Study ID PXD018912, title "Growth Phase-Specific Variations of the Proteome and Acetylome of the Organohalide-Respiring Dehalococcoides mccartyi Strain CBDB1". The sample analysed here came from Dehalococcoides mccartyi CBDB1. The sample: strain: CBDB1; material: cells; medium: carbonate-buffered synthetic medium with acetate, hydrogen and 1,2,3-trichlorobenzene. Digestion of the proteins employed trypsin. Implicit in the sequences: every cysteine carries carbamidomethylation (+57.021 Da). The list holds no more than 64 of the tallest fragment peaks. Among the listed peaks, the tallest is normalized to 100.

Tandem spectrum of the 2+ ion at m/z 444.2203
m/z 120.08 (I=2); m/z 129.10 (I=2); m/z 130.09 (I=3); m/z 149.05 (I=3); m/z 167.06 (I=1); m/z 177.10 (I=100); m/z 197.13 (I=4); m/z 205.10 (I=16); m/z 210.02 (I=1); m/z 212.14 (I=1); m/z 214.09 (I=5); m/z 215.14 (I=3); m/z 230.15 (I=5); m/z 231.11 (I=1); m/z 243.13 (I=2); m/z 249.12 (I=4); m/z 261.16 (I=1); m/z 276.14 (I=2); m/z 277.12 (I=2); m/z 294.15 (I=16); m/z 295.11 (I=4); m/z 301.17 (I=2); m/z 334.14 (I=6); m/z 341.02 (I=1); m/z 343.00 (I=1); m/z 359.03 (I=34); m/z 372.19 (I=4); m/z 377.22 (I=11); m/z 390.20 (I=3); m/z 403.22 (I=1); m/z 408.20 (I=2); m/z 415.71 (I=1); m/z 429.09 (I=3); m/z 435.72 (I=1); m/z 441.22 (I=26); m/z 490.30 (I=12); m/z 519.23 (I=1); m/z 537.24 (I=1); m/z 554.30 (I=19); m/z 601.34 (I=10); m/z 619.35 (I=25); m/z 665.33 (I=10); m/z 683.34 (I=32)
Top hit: GFEIFM[Oxidation]K (0.99)
Molecular formula: C42H62N8O11S; Cleavages seen: 5 of 6; From protein: Ni/Fe hydrogenase large subunit (hupL, A0A916KLL3); Protein positions: 39-45; Residues whose order the peaks leave open: M6-K7
Fragment annotation: 294.15 y2+ | 441.22 y3+ | 554.30 y4+ | 683.34 y5+ | 415.71 y6++ | 205.10 b2+ | 334.14 b3+ | 129.10 y1-H2O+ | 130.09 y1-NH3+ | 230.15 y2-CH4SO+ | 276.14 y2-H2O+ | 277.12 y2-NH3+ | 377.22 y3-CH4SO+ | 490.30 y4-CH4SO+ | 619.35 y5-CH4SO+ | 665.33 y5-H2O+ | 177.10 a2+ | 215.14 int(EI-CO) | 243.13 int(EI) | 261.16 int(IF) | 295.11 int(FM[Oxidation]) | 372.19 int(FEI-H2O) | 390.20 int(FEI) | 408.20 int(IFM[Oxidation]) | 537.24 int(EIFM[Oxidation]) | 120.08 imm(F)